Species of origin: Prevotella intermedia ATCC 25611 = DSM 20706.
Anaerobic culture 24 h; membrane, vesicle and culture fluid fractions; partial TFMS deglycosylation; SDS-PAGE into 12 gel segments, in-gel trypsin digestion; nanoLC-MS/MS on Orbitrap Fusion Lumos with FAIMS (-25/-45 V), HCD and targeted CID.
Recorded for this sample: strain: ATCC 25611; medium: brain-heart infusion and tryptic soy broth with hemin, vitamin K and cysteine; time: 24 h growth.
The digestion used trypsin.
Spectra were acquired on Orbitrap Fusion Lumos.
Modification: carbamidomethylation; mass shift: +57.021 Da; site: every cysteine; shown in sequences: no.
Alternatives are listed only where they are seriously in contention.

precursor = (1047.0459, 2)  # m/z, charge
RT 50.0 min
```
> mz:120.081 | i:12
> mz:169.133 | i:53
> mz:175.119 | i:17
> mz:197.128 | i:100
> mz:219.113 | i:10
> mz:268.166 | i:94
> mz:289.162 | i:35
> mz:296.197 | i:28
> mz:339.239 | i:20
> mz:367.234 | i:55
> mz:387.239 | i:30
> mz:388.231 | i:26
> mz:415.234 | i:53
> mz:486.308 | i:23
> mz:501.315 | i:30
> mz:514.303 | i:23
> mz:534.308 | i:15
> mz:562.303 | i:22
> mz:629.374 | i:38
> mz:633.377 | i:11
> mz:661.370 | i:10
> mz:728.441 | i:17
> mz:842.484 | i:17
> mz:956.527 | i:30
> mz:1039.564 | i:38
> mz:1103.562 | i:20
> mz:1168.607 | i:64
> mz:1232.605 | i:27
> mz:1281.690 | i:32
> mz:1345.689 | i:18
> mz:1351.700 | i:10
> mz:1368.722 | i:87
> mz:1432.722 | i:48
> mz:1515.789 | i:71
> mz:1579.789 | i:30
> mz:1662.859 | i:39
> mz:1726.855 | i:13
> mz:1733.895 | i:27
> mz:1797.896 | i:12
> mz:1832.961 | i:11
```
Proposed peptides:
- VPVAFFSLEM[+15.9949]NNVQLVNR | 99%
Formula: C94H149N25O27S; Monoisotopic mass: 2092.0775 Da; Error: -0.1 ppm; Matched intensity: 96%; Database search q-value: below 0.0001; Neutral mass: 2092.077 Da
Fragment matches:
```
> mz:120.081 | i:12 | ann:immonium F
> mz:169.133 | i:53 | ann:a2
> mz:175.119 | i:17 | ann:y1
> mz:197.128 | i:100 | ann:b2
> mz:219.113 | i:10 | ann:internal AF
> mz:268.166 | i:94 | ann:internal PVA
> mz:289.162 | i:35 | ann:y2
> mz:296.197 | i:28 | ann:b3
> mz:339.239 | i:20 | ann:a4
> mz:367.234 | i:55 | ann:b4
> mz:387.239 | i:30 | ann:?
> mz:388.231 | i:26 | ann:y3
> mz:415.234 | i:53 | ann:internal PVAF
> mz:486.308 | i:23 | ann:a5
> mz:501.315 | i:30 | ann:y4
> mz:514.303 | i:23 | ann:b5
> mz:534.308 | i:15 | ann:?
> mz:562.303 | i:22 | ann:internal PVAFF
> mz:629.374 | i:38 | ann:y5
> mz:633.377 | i:11 | ann:a6
> mz:661.370 | i:10 | ann:b6
> mz:728.441 | i:17 | ann:y6
> mz:842.484 | i:17 | ann:y7
> mz:956.527 | i:30 | ann:y8
> mz:1039.564 | i:38 | ann:y9-CH4SO
> mz:1103.562 | i:20 | ann:y9
> mz:1168.607 | i:64 | ann:y10-CH4SO
> mz:1232.605 | i:27 | ann:y10
> mz:1281.690 | i:32 | ann:y11-CH4SO
> mz:1345.689 | i:18 | ann:y11
> mz:1351.700 | i:10 | ann:?
> mz:1368.722 | i:87 | ann:y12-CH4SO
> mz:1432.722 | i:48 | ann:y12
> mz:1515.789 | i:71 | ann:y13-CH4SO
> mz:1579.789 | i:30 | ann:y13
> mz:1662.859 | i:39 | ann:y14-CH4SO
> mz:1726.855 | i:13 | ann:y14
> mz:1733.895 | i:27 | ann:y15-CH4SO
> mz:1797.896 | i:12 | ann:y15
> mz:1832.961 | i:11 | ann:y16-CH4SO
```